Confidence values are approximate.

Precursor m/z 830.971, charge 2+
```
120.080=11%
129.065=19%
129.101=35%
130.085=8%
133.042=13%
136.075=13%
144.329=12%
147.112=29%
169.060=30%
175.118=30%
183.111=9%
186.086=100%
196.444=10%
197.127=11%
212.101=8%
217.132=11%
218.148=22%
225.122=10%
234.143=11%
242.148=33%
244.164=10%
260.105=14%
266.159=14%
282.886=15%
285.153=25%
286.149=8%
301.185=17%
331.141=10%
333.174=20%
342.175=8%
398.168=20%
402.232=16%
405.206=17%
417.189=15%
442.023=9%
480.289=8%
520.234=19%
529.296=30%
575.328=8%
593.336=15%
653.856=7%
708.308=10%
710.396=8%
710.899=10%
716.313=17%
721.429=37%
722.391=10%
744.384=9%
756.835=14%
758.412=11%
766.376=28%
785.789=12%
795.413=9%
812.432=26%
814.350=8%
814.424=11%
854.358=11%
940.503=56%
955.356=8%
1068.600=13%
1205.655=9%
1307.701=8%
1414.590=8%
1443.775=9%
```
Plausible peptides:
1. LQLTHKPVNTPVDAK - 0.99
Molecular formula: C74H125N21O22
Calculated monoisotopic mass: 1659.9308 Da
Backbone bonds with an ion: 10 of 14
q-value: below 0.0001
Protein match: Epithelial cell adhesion molecule (EPCAM, A0A671V6T6)
Residues: 147-161
Species: Sparus aurata
Neutral mass: 1659.927 Da
Fragment assignments: 129.101 y1-H2O, 130.085 y1-NH3, 147.112 y1, 218.148 y2, 225.122 b2-NH3, 242.148 b2, 333.174 y3, 480.289 int(LTHK), 529.296 y5, 575.328 b5-H2O, 593.336 b5, 653.856 y12^2, 710.396 y13^2, 710.899 y13^2 iso1, 721.429 b6, 722.391 b13^2, 744.384 y7, 940.503 y9, 1068.600 y10, 1205.655 y11, 1443.775 b13

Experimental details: Sampled organism(s): Sparus aurata. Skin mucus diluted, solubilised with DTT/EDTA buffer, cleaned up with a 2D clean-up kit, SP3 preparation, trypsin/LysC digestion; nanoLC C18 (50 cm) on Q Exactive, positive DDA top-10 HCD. The peptides result from digestion with trypsin. The mass spectrometer was Q Exactive.